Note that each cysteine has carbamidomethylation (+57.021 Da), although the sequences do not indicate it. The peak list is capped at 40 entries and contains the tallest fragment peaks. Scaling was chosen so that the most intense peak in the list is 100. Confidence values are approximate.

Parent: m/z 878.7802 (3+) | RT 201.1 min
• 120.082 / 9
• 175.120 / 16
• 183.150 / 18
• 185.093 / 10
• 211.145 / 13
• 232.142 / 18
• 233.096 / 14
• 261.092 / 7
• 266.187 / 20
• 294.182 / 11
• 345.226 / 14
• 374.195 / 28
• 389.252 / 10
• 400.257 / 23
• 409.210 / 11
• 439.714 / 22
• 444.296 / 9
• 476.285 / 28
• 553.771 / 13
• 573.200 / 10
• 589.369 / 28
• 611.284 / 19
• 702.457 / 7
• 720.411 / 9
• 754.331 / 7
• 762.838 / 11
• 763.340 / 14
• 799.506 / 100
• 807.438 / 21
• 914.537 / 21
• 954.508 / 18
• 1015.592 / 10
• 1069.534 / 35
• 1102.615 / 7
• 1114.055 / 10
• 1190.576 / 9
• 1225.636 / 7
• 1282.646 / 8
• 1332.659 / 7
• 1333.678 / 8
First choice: (pyro)-QSLPPVTTHNMIDDSTDPILSTIR (prob. 0.99)
Modifications: cyclisation to pyroglutamate on the N-terminus
Chemical formula: C113H184N30O40S
Neutral mass: 2633.319 Da
Peak labels: 175.120 y1, 183.150 internal LP-CO, 211.145 internal LP, 294.182 internal PPV, 389.252 y3, 400.257 y7^2+, 409.210 b4, 476.285 y4, 589.369 y5, 702.457 y6, 799.506 y7, 914.537 y8, 1015.592 y9, 1102.615 y10, 1332.659 y12

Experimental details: The sample originates from Homo sapiens. Recorded for this sample: method: Q Exactive, LC-MS/MS. The proteins underwent trypsin digestion. Dissociation method: HCD.